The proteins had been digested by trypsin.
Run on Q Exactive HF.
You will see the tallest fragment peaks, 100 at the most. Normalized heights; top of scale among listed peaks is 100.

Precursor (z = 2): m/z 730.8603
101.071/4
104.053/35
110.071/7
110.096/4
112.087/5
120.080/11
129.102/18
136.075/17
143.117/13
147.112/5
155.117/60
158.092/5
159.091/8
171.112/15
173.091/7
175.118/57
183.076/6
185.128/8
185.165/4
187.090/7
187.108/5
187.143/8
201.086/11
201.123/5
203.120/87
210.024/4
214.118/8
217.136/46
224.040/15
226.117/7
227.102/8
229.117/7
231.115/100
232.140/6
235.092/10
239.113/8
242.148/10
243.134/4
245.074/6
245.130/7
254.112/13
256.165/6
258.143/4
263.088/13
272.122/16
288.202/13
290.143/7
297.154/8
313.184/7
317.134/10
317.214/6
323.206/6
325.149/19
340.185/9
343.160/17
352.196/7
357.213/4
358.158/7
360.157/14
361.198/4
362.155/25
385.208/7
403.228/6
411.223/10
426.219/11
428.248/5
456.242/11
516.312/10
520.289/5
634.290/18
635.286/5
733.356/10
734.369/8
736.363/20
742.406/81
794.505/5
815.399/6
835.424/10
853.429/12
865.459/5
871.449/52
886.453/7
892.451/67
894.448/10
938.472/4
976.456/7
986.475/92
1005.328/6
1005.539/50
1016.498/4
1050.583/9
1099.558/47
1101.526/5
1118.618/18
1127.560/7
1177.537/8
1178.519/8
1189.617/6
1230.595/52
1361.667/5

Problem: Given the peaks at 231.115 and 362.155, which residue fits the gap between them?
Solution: Gap 131.040: methionine (M), residue mass 131.040.

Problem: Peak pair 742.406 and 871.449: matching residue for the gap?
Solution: The separation is 129.043, consistent with glutamate (E) at residue mass 129.043.

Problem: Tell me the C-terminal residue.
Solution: R, that is, arginine.

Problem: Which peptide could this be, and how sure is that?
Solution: VMMIDEPELLDR
Probability correct: 99%
Alternatives: nothing close

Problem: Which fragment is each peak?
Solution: imm M 104.053, imm R-NH3 112.087, y(1)-NH3 158.092, y(1) 175.118, internal-ID-CO 201.123, a(2) 203.120, internal-MI-CO 217.136, internal-EP 227.102, internal-ID 229.117, b(2) 231.115, internal-MM-CO 235.092, internal-EL 243.134, internal-DE 245.074, internal-MI 245.130, internal-MM 263.088, y(2) 290.143, internal-PEL 340.185, internal-IDE 358.158, internal-MID 360.157, b(3) 362.155, y(3) 403.228, y(4) 516.312, y(6) 742.406, y(7) 871.449, y(8) 986.475, y(9) 1099.558, y(10) 1230.595
Apparently also in the isolation window: EAAALLGVSEMTIR/2 at m/z 730.89, with b(2) 201.086, b(3) 272.122, y(2) 288.202, b(4) 343.160, b(5) 456.242, y(4) 520.289, y(6) 736.363, y(8) 892.451, y(9) 1005.539, y(10) 1118.618